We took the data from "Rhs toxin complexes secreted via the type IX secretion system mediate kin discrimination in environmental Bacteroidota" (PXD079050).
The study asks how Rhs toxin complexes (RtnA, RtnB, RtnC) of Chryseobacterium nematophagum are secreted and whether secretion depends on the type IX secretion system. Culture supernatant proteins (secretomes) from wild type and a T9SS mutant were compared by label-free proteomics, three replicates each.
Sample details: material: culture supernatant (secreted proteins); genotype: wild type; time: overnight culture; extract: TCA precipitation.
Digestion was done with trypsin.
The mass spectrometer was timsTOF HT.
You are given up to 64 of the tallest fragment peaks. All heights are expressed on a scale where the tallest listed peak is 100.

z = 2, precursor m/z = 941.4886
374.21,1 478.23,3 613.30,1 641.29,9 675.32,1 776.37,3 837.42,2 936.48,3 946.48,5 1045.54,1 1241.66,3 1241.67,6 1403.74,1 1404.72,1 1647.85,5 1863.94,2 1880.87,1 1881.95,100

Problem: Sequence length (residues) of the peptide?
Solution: 16 residues.

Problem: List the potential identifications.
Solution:
* AYKDYPVVGITWDQAR 99%

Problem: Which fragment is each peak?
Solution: 374.21: y3, 478.23: b4, 613.30: a5, 641.29: b5, 675.32: y5, 776.37: y6, 837.42: b7, 936.48: b8, 946.48: y8, 1045.54: y9, 1241.67: y11, 1404.72: y12, 1647.85: y14, 1881.95: precursor

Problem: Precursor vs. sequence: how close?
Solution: A theoretical m/z of 941.4783 puts the error at +10.9 ppm.

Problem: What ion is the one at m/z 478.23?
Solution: m/z 478.23, ion b4, the first 4 residues (AYKD), charge 1+.

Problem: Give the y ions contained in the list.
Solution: y3, y5, y6, y8, y9, y11, y12 and y14.